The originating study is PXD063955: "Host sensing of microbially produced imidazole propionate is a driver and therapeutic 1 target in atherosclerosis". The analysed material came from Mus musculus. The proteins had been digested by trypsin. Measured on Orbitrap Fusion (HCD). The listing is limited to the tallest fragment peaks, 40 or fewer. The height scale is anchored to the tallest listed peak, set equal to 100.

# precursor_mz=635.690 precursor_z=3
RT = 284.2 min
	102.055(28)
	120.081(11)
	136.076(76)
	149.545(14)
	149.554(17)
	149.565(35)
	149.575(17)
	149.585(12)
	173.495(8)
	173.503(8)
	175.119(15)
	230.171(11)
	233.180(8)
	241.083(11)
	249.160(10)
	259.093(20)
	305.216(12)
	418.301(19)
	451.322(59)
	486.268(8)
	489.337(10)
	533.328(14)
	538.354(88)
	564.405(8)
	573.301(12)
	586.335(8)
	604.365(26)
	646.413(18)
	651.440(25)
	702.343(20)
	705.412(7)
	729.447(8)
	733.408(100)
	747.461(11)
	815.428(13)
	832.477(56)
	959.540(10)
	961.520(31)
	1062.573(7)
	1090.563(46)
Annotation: 102.055 Imm-E | 175.119 y1 | 305.216 intact tag | 486.268 y4 | 533.328 b2 | 573.301 y5 | 646.413 b3 | 702.343 y6 | 729.447 b4-H2O | 747.461 b4 | 815.428 y7 | 959.540 b6-H2O
Best match: (+304.21)-DLLTETLLESPVDR, probable
Modifications: a TMTpro tag on the N-terminus | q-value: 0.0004 | Source protein: Condensin-2 complex subunit G2 (Ncapg2, Q6DFV1) | Observed mass: 1904.048 Da | Order not fixed by the main ion series: D1-L2, E5-L7, P11-D13